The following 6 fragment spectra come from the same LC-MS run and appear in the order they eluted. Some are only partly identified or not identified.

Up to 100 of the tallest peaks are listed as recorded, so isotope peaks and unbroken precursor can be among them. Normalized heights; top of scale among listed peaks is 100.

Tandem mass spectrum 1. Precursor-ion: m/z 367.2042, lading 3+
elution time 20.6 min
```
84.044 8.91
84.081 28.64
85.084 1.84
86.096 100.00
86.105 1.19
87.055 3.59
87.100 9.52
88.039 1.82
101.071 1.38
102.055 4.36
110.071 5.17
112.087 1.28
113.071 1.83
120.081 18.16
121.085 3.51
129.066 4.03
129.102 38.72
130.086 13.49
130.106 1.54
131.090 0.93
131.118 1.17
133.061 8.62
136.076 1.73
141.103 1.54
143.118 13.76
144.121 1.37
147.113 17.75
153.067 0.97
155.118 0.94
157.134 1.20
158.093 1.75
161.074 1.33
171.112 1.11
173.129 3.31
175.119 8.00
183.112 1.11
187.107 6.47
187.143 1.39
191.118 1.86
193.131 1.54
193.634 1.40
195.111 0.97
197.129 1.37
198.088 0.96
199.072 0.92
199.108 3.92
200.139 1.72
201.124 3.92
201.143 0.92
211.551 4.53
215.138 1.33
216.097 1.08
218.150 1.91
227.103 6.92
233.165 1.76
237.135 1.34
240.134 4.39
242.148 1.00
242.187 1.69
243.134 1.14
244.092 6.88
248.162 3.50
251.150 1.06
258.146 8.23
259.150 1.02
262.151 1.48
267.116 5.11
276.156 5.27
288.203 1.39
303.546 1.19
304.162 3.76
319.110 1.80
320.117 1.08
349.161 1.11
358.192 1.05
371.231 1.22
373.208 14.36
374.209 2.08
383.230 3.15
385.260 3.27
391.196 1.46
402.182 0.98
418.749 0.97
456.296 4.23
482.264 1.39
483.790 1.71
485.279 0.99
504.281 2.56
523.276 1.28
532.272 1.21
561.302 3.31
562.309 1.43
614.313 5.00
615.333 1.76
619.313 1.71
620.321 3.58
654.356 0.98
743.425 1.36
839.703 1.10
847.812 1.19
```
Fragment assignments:
86.10  Imm-L/I
129.10  y1-H2O
84.08  Imm-K-NH3
147.11  y1
373.21  y3
130.09  y1-NH3
87.10  Imm-L/I 13C
84.04  Imm-E-H2O
258.15  y2-H2O
227.10  int. PE
244.09  b2
187.11  y3²⁺
276.16  y2
614.31  b5
102.06  Imm-E
199.11  int. PE-CO
374.21  y3 13C
85.08  Imm-K-NH3 13C
88.04  a1
615.33  y5
242.19  int. LK
130.11  y1-H2O 13C
101.07  Imm-Q
743.43  y6
215.14  int. EL-CO
371.23  int. LKE
243.13  int. EL
216.10  a2
259.15  y2-H2O 13C
242.15  int. QL
131.09  y1-NH3 13C
Putative peptide: N[Deamidated]QLKELPEK
Est. probability: 0.85
Other possibilities: NQ[Deamidated]LKELPEK - 0.15
The peaks do not settle the modification site.
Backbone bonds with an ion: 7 of 8 | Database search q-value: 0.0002 | Protein: Decorin (DCN, P07585) | Position in protein: 139-147 | Protein's organism: Homo sapiens

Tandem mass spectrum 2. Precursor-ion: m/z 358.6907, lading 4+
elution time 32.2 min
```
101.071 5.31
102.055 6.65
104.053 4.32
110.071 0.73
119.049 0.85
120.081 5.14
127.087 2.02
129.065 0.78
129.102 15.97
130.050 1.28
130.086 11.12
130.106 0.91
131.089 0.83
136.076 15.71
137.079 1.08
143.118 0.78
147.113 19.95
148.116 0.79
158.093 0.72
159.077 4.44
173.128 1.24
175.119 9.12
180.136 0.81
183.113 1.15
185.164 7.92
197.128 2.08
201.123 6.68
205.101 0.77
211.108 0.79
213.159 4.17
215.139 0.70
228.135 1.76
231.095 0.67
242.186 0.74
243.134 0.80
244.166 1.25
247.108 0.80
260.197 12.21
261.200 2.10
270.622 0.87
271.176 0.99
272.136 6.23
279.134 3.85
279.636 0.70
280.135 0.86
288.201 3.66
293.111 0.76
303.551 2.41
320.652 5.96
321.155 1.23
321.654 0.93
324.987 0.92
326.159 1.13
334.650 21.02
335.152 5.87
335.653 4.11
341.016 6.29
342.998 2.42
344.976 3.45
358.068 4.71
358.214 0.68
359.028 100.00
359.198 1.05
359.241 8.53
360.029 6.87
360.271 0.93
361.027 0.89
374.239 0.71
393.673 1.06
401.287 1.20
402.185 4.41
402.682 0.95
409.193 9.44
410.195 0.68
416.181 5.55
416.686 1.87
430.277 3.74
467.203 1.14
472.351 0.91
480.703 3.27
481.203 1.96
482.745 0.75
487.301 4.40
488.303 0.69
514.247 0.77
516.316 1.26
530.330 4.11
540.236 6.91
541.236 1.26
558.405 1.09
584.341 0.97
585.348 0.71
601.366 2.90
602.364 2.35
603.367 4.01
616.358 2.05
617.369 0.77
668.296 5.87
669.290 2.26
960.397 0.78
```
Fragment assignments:
334.65  b5²⁺
147.11  y1
129.10  y1-H2O
136.08  Imm-Y
260.20  y2
130.09  y1-NH3
409.19  b3
185.16  int. IV-CO
540.24  b4
102.06  Imm-E
272.14  b2
335.15  b5²⁺ 13C
668.30  b5
416.18  b6²⁺
101.07  Imm-Q
104.05  Imm-M
213.16  int. IV
335.65  b5²⁺ 13C2
480.70  b7²⁺
261.20  y2 13C
481.20  b7²⁺ 13C
416.69  b6²⁺ 13C
541.24  b4 13C
137.08  Imm-Y 13C
130.11  y1-H2O 13C
472.35  y4
270.62  b4²⁺
131.09  y1-NH3 13C
180.14  y3²⁺
243.13  int. EI
148.12  y1 13C
960.40  b7
205.10  b3²⁺
293.11  int. YE
242.19  y2-H2O
110.07  Imm-H
215.14  int. EI-CO
410.20  b3 13C
Putative peptide: RN[Deamidated]HMQYEIVIK
Est. probability: 0.90
Backbone bonds with an ion: 9 of 10 | Protein: Inter-alpha-trypsin inhibitor heavy chain H1 (ITIH1, P19827) | Position in protein: 170-180 | Protein's organism: Homo sapiens

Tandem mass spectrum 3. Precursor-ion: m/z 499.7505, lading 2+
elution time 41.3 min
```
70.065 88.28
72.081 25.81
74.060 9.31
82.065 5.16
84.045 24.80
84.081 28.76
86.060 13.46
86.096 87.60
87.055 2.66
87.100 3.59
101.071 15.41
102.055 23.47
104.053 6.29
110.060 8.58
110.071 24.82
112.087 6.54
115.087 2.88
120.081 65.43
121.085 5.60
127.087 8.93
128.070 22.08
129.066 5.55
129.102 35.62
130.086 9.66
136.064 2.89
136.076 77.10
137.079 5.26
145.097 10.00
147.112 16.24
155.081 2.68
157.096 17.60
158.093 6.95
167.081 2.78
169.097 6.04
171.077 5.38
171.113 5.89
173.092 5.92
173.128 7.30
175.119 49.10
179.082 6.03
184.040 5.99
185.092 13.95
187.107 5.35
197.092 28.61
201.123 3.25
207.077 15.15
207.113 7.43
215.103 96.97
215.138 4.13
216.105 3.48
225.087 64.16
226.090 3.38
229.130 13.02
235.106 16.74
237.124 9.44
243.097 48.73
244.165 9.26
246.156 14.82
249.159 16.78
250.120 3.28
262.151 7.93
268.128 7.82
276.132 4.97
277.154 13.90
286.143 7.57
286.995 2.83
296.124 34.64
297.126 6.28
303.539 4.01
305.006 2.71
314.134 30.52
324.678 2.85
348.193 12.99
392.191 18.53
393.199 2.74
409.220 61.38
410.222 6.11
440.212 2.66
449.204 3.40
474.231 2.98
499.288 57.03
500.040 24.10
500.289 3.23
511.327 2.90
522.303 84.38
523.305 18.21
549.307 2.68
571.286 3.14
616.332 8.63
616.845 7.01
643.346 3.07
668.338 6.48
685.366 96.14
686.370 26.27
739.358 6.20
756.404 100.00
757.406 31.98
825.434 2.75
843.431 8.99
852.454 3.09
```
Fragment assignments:
756.40  y6
215.10  a2
685.37  y5
86.10  Imm-L/I
522.30  y4
136.08  Imm-Y
225.09  b2-H2O
409.22  y3
175.12  y1
243.10  b2
296.12  b3-H2O
757.41  y6 13C
314.13  b3
686.37  y5 13C
84.05  Imm-E-H2O
102.06  Imm-E
128.07  a1
392.19  y3-NH3
523.31  y4 13C
249.16  int. YL-CO
235.11  int. AY
246.16  y2
277.15  int. YL
229.13  y2-NH3
348.19  int. AYL
843.43  y7
286.14  a3
207.11  int. AY-CO
158.09  y1-NH3
112.09  Imm-R-NH3
668.34  y5-NH3
297.13  b3-H2O 13C
410.22  y3 13C
137.08  Imm-Y 13C
87.10  Imm-L/I 13C
216.11  a2 13C
226.09  b2-H2O 13C
Putative peptide: [Delta:H(2)C(2)]-ESAYLYAR
Est. probability: 0.90
Backbone bonds with an ion: 7 of 7 | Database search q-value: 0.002 | Protein: Mimecan (OGN, P20774) | Position in protein: 120-127 | Protein's organism: Homo sapiens

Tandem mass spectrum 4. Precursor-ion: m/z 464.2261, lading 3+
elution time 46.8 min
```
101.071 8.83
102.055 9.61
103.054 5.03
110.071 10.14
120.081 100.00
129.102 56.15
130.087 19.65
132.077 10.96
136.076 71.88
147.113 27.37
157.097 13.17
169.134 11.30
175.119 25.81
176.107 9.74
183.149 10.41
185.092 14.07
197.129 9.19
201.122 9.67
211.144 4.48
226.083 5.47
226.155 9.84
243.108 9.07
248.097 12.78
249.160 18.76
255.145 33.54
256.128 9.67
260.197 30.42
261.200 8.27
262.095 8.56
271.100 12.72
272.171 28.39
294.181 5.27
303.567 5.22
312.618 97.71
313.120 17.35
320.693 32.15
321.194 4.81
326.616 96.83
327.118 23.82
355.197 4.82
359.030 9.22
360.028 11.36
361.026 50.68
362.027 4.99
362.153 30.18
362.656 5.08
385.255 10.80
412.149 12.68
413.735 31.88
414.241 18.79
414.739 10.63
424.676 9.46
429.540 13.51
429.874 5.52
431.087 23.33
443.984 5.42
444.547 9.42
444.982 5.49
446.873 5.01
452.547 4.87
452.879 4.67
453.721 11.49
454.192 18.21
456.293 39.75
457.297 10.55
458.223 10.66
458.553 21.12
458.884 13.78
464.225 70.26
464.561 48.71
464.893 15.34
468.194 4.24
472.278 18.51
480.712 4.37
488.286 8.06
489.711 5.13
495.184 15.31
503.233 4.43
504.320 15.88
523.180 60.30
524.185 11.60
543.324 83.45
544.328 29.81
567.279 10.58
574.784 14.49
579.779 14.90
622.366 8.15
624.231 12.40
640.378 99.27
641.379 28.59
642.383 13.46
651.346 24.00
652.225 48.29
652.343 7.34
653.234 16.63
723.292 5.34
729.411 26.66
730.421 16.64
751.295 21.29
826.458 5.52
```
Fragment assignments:
640.38  y6
543.32  y5
464.23  parent³⁺
523.18  b4
464.56  parent³⁺ 13C
652.23  b5
456.29  y4
255.15  y2-NH3
320.69  y6²⁺
544.33  y5 13C
641.38  y6 13C
272.17  y2
175.12  y1
751.30  b6
458.55  parent-NH3³⁺
653.23  b5 13C
464.89  parent³⁺ 13C2
495.18  a4
574.78  y10²⁺
458.88  parent-NH3³⁺ 13C
642.38  y6 13C2
624.23  a5
524.19  b4 13C
385.26  y3
458.22  parent-H2O³⁺
457.30  y4 13C
256.13  int. PSA
102.06  Imm-E
243.11  b2
101.07  Imm-Q
622.37  y6-H2O
226.08  b2-NH3
355.20  int. VPSA
321.19  y6²⁺ 13C
Putative peptide: NQLEEVPSALPR and a calcium ion in place of two protons (+37.947 Da), position not fixed by the fragments
Est. probability: 0.90
Protein: Prolargin (PRELP, P51888) | Position in protein: 160-171 | Protein's organism: Homo sapiens

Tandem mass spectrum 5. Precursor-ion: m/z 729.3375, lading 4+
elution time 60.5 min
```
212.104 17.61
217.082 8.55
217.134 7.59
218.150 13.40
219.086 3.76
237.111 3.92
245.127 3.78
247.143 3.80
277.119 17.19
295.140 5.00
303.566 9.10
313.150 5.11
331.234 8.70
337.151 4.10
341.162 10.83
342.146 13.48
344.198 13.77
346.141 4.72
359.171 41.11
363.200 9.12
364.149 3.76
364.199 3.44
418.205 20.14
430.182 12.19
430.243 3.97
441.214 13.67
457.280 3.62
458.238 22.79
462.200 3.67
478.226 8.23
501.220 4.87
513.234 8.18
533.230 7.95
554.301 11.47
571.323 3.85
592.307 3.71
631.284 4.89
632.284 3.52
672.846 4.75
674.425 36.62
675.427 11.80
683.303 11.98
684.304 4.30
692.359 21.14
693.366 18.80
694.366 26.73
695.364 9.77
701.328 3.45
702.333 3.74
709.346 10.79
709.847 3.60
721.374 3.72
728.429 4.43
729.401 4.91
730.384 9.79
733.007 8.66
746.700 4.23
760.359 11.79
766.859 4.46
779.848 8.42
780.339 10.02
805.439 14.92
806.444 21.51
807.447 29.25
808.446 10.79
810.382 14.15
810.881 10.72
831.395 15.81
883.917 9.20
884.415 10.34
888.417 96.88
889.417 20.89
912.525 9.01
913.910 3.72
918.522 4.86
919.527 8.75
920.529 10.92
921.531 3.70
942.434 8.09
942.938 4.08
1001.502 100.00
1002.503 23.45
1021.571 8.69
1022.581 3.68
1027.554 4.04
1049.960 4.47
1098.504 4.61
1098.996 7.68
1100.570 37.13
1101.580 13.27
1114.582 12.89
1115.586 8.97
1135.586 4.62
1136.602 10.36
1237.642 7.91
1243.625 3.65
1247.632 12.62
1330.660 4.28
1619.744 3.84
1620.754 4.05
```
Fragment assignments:
674.43  y6
810.38  y15²⁺
218.15  y2
1114.58  y10
675.43  y6 13C
709.35  y13²⁺
810.88  y15²⁺ 13C
884.42  y16²⁺ 13C
883.92  y16²⁺
912.53  y8
1115.59  y10 13C
331.23  y3
631.28  b6-NH3
766.86  y14²⁺
1330.66  y12
1620.75  y15 13C
1027.55  y9
1619.74  y15
702.33  b7-H2O 13C
462.20  b4
1243.63  y11
709.85  y13²⁺ 13C
632.28  b6-NH3 13C
701.33  b7-H2O
Putative peptide: GQFESVAPSQN[Deamidated]FSDSSESDTHPFVIAK selected as M+2
Est. probability: 0.65
Other possibilities: GQFESVAPSQ[Deamidated]NFSDSSESDTHPFVIAK selected as M+2 - 0.20; other - 0.15
Protein: Versican core protein (VCAN, P13611) | Position in protein: 1432-1458 | Protein's organism: Homo sapiens

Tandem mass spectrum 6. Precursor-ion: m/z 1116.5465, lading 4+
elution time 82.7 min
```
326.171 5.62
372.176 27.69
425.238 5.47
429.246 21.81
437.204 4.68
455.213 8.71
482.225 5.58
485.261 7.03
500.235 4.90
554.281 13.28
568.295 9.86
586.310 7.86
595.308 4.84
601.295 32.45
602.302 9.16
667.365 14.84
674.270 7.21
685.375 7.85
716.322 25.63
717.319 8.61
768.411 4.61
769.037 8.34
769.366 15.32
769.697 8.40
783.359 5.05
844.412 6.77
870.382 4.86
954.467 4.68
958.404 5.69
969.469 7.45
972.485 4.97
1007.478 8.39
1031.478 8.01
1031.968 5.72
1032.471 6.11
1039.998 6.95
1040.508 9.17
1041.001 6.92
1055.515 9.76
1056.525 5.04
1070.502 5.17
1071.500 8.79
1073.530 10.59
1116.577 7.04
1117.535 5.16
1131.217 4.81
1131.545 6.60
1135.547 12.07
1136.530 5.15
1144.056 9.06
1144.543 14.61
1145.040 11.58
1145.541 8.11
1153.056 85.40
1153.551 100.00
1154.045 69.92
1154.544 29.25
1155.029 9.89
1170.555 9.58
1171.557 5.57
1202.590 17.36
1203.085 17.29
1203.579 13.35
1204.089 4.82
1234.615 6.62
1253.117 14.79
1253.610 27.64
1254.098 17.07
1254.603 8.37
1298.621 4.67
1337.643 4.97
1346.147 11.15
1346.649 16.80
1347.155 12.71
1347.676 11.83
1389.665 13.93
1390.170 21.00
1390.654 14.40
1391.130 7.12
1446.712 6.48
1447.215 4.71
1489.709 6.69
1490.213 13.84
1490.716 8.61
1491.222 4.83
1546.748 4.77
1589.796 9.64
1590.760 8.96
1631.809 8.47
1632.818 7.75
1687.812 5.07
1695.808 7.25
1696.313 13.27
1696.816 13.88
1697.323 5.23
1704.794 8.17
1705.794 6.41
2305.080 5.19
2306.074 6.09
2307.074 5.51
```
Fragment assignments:
1153.55  y20²⁺ 13C
1153.06  y20²⁺
1154.05  y20²⁺ 13C2
601.30  y6
1154.54  y20²⁺ 13C3
372.18  b3
1253.61  y22²⁺ 13C
716.32  y7
429.25  y4
1390.17  y24²⁺ 13C
1202.59  y21²⁺
1203.09  y21²⁺ 13C
1346.65  y23²⁺ 13C
769.37  y20³⁺ 13C
667.37  b6-H2O
1253.12  y22²⁺
1144.54  y20-NH3²⁺
1389.67  y24²⁺
1696.82  y30²⁺ 13C2
1490.21  y26²⁺ 13C
1203.58  y21²⁺ 13C2
1696.31  y30²⁺ 13C
1347.16  y23²⁺ 13C2
1135.55  y10
1347.68  y12
1145.04  y20-NH3²⁺ 13C
1346.15  y23²⁺
1073.53  b10
568.30  b5-H2O
1055.52  b10-H2O
1589.80  y28²⁺
1040.51  y18²⁺ 13C
602.30  y6 13C
1144.06  y20-H2O²⁺
717.32  y7 13C
1490.72  y26²⁺ 13C2
1631.81  y14
769.70  y20³⁺ 13C2
1007.48  y9
769.04  y20³⁺
1145.54  y20-NH3²⁺ 13C2
1031.48  y18-NH3²⁺
586.31  b5
685.38  b6
1632.82  y14 13C
1695.81  y30²⁺
485.26  b4
1040.00  y18²⁺
1041.00  y18²⁺ 13C2
844.41  y8
1489.71  y26²⁺
1234.62  y11
2306.07  y20 13C
326.17  int. VPE
2307.07  y20 13C2
1697.32  y30²⁺ 13C3
2305.08  y20
1056.53  b10-H2O 13C
972.49  b9
1337.64  y23-NH3²⁺
500.24  int. PDSLS
1491.22  y26²⁺ 13C3
1204.09  y21²⁺ 13C3
954.47  b9-H2O
768.41  b7-H2O
Putative peptide: LEELTVTDATPDSLSLSWTVPEGQFDHFLVQYKN[Deamidated]GDGQPK
Est. probability: 0.99
Backbone bonds with an ion: 23 of 39 | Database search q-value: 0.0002 | Protein: Tenascin-X (TNXB, P22105) | Position in protein: 2306-2345 | Protein's organism: Homo sapiens

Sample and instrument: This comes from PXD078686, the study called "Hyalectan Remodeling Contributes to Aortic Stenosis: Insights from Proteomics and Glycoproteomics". The sample material stems from Homo sapiens. Sample conditions: material: aortic valve leaflet; extract: 4 M guanidine hydrochloride extract (core matrisome), deglycosylated. Cleavage enzyme: trypsin. MS2 spectra: HCD, acquired on Q Exactive HF.